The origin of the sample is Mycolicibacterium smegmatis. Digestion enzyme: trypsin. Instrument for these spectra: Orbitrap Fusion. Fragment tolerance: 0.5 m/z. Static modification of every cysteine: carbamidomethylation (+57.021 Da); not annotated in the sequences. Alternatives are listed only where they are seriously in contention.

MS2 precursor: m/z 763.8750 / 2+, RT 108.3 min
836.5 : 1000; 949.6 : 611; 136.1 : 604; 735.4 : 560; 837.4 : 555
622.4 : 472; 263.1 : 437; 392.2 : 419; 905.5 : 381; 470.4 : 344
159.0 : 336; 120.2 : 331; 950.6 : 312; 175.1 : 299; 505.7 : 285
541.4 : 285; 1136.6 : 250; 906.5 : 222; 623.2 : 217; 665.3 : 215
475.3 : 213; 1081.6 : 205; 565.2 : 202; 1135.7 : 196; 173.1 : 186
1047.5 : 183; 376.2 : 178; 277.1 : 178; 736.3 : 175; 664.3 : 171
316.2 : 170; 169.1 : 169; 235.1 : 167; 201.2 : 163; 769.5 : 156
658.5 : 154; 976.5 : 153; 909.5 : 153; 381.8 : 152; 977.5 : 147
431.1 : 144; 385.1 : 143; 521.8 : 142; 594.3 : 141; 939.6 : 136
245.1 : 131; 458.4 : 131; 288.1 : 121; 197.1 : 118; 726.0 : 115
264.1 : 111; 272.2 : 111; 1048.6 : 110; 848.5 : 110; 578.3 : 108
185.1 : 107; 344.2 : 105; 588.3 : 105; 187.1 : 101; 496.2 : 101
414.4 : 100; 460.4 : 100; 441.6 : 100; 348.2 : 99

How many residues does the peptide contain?
The peptide is 12 residues long.

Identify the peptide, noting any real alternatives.
FDEWLTIFGGWR
Est. probability: 99%
Competing matches: none close

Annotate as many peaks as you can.
159.0	Imm-W
175.1	y1
235.1	a2
245.1	b2-H2O
263.1	b2
344.2	y2-NH3
392.2	b3
475.3	y4
578.3	b4
622.4	y5
623.2	y5 isotope
735.4	y6
736.3	y6 isotope
836.5	y7
837.4	y7 isotope
905.5	b7
906.5	b7 isotope
949.6	y8
950.6	y8 isotope
1135.7	y9

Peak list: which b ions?
b2, b3, b4 and b7.